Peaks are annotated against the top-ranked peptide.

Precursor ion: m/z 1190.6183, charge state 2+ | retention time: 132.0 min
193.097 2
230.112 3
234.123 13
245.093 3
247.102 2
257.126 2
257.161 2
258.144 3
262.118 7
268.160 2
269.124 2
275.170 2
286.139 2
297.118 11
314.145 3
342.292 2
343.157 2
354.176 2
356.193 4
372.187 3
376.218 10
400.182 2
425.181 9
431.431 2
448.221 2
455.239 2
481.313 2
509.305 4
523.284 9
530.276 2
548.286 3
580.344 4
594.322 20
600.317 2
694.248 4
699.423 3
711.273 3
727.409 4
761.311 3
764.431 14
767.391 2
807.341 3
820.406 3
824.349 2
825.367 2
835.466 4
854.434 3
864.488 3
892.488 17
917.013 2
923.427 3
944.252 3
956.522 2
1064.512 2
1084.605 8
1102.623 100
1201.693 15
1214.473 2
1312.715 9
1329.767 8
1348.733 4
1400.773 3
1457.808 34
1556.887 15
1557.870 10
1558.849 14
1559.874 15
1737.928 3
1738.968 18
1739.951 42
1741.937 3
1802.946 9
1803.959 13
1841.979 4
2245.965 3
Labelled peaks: {"y2 +QK": 275.17, "y3 +T": 376.22, "y4 +F": 523.28, "y5 +A": 594.32, "y7 +GI": 764.43, "y8 +A": 835.47, "y9 +G": 892.49, "y11 +PL": 1102.62, "y12 +V": 1201.69, "y13 +Q": 1329.77, "y14 +A": 1400.77, "y15 +G": 1457.81, "y16 +V": 1556.89, "b2 +NF": 262.12, "b3 +Y": 425.18, "b7": 711.27, "b8 +I": 824.35, "b9 +V": 923.43, "y2-H2O": 257.16, "y2-NH3": 258.14, "y11-H2O": 1084.61, "y13-NH3": 1312.72, "b2-NH3": 245.09, "b7-NH3": 694.25, "a2": 234.12, "int. TQ": 230.11, "int. GAQ": 257.13, "int. N(deam)GI": 286.14, "int. VGAQ": 356.19, "int. AFTQ": 448.22, "int. PLGAGI": 509.31}
Peptide call: NFYGGN(deam)GIVGAQVPLGAGIAFTQK
Posterior probability: 0.90
Matched intensity: 60%; Backbone bonds with an ion: 16 of 23; Protein: Pyruvate dehydrogenase E1 component subunit alpha (MEDL_43508, A0A8S3THU1); Residues: 154-177; Organism: Mytilus edulis; Neutral mass: 2379.222 Da

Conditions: Origin (species): Mytilus edulis. Conditions of this sample: material: digestive gland mitochondria; extract: phosphoprotein enrichment; treatment: hypoxia-reoxygenation (10 min anoxia, 15 min reoxygenation). The digest was prepared with trypsin. Measurements were performed with Q Exactive as the instrument.